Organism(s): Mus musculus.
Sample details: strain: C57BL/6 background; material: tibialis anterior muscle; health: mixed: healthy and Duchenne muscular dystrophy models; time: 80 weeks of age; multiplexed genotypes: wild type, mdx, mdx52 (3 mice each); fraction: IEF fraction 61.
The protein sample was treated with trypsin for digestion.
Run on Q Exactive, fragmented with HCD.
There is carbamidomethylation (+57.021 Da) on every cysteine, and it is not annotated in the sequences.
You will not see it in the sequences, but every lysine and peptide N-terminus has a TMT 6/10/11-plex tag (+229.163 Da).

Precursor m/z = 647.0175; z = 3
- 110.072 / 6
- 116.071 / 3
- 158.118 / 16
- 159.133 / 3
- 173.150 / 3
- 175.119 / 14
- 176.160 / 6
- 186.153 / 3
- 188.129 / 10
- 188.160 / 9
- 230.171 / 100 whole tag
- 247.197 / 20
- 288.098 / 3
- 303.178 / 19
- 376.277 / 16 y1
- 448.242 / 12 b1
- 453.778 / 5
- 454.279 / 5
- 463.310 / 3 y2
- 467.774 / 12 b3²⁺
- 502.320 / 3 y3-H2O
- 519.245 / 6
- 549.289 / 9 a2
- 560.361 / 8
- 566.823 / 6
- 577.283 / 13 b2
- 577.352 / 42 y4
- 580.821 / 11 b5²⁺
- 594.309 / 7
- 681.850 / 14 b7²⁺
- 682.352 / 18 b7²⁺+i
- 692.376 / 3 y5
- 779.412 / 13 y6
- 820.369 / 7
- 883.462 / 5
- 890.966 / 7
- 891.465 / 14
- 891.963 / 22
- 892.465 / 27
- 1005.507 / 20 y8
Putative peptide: W(diox)EKPESDGGSK (confidence 0.90)
Calculated monoisotopic mass: 1938.0303 Da
From protein: Titin (Ttn, A2ASS6)
Location: 27105-27115
Species: Mus musculus
Neutral mass: 1938.031 Da
Order not fixed by the main ion series: P4-E5